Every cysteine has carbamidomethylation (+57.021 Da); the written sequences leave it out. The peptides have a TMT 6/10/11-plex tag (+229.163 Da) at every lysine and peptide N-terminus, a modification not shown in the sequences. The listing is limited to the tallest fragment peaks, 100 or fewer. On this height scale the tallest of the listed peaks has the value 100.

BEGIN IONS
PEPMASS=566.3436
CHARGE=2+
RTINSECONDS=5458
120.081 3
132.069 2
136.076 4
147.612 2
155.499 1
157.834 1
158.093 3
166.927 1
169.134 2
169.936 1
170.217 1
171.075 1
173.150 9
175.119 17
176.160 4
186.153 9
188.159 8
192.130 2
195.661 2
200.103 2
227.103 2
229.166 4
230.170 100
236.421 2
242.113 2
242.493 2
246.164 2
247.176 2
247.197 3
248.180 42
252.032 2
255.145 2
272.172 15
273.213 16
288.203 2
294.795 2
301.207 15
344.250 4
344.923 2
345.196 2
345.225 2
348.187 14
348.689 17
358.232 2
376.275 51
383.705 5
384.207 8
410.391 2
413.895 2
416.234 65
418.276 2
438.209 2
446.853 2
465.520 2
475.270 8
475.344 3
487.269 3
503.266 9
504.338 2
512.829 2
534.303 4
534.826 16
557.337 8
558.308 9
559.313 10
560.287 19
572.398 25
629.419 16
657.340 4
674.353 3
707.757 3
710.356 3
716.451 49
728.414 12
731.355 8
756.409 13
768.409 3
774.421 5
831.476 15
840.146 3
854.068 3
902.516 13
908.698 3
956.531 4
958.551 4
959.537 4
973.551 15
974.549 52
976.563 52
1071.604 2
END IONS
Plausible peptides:
1. ADGSPVK (weak, 50%)
2. ADSGPVK (weak, 45%)
Two adjacent residues could be the other way round.
Neutral mass: 1130.673 Da
Fragment ions for the first candidate:
230.170	cleaved tag
242.113	internal GSP
273.213	a1+
301.207	b1+
376.275	y1+
416.234	b2+
475.344	y2+
557.337	precursor-H2O++
560.287	b4+
572.398	y3+
657.340	b5+
716.451	y5+
728.414	a6+
756.409	b6+
831.476	y6+

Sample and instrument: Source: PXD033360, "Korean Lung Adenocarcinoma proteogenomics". Origin (species): Homo sapiens. Sample details: material: lung tissue; clinical group: never-smoker lung adenocarcinoma without EGFR or ALK alteration; extract: tryptic peptides, high-pH reversed-phase fraction, global proteome; fraction: 11. For digestion, trypsin was used. Instrument = Q Exactive; fragmentation = HCD.